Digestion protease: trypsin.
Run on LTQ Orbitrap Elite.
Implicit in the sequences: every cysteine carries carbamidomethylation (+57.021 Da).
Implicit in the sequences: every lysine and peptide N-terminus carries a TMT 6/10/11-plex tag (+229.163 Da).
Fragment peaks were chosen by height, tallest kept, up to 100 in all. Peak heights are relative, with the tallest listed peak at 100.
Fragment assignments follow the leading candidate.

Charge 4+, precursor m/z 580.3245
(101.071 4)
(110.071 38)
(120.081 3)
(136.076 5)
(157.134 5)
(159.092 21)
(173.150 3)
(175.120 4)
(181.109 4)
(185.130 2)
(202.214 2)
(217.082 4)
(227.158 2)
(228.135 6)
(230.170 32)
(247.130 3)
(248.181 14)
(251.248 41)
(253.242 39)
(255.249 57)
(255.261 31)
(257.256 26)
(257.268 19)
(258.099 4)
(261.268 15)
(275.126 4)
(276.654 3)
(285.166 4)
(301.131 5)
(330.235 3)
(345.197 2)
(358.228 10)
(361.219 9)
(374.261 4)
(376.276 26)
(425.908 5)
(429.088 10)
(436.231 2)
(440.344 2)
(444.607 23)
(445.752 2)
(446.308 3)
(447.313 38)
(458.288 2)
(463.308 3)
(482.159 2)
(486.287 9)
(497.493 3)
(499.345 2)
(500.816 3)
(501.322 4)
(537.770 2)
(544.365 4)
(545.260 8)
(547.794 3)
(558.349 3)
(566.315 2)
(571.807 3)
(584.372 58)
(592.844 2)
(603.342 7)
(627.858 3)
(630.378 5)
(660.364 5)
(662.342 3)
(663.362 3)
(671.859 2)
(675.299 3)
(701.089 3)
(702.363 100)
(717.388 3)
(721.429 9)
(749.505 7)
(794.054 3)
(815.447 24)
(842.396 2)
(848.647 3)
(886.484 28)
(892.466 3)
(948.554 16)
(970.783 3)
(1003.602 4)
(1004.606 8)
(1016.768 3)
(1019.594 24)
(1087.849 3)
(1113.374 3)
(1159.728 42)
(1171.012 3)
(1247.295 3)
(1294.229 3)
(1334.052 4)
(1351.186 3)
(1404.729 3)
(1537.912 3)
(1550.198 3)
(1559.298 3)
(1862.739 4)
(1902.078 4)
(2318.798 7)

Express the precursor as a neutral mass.
Result 2317.269 Da; calc: (m/z − 1.00728) × 4.

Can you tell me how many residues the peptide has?
The peptide is 17 residues long.

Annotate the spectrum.
imm Q 101.071 | imm H 110.071 | int(IA-CO) 157.134 | imm W 159.092 | int(IA) 185.130 | int(TD) 217.082 | int(IN) 228.135 | whole tag 230.170 | int(HH-CO) 247.130 | int(HH) 275.126 | int(NW) 301.131 | a1 330.235 | b1 358.228 | y4++ 361.219 | y1 376.276 | y2 447.313 | a2 458.288 | b2 486.287 | y3 584.372 | y9++ 603.342 | y10++ 660.364 | b4 702.363 | y4 721.429 | b5 815.447 | b6 886.484 | y7 948.554 | y8 1019.594

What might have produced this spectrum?
QQTDIAINWAGGLHHAK
Confidence: almost certain

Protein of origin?
Histone deacetylase 1 (A0A3Q2GNY5), residues 128 to 144 (other genes whose proteins hold it: 1).

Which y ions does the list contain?
y1, y2, y3, y4, y7, y8, y9 and y10.

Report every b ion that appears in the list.
b1, b2, b4, b5 and b6.

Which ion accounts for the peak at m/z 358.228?
It is b1 at m/z 358.228: the first residue (Q), charge 1+.